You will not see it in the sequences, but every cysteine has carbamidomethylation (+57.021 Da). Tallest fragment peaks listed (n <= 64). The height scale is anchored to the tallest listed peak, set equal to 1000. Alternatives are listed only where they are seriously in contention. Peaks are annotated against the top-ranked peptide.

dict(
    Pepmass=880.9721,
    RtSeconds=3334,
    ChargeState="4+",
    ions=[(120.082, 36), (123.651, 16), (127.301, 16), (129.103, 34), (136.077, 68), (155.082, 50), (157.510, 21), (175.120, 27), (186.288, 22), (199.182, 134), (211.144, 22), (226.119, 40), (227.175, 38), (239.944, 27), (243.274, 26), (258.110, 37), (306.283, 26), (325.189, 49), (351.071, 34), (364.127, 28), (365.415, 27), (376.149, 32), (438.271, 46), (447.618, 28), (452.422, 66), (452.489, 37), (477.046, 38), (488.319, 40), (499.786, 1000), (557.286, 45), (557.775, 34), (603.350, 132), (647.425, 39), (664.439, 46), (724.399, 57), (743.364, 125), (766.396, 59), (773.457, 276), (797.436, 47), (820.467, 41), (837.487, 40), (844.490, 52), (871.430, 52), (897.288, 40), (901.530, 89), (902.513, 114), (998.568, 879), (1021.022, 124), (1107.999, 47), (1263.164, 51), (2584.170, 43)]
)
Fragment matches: y1+ (175.120), y4+ (488.319), y5+ (603.350), y7+ (773.457), y8+ (844.490), y10+ (998.568), y10++ (499.786), b2+ (227.175), b6+ (664.439), b6-NH3+ (647.425), a2+ (199.182), PG internal (155.082), LP internal (211.144), PGA internal (226.119), EQ internal (258.110), PLN internal (325.189), LPLN internal (438.271)
Interpretation: LLPLNISQALEM(ox)ALEQKELDQEPGAGLDSLIR (prob. 0.90)
PTMs: oxidation on M12
Calculated mass: 3519.8495 Da
Explained intensity: 65%
Bonds covered: 8 of 31
From protein: Integrin beta-1-binding protein 2 (ITGB1BP2, Q9UKP3)
Protein positions: 113-144
Order not fixed by the main ion series: P3-I6, S7-E22, P23-G24, G26-L27, S29-I31

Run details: The sample under study is from Homo sapiens. Digestion was done with trypsin. Fragmented by HCD.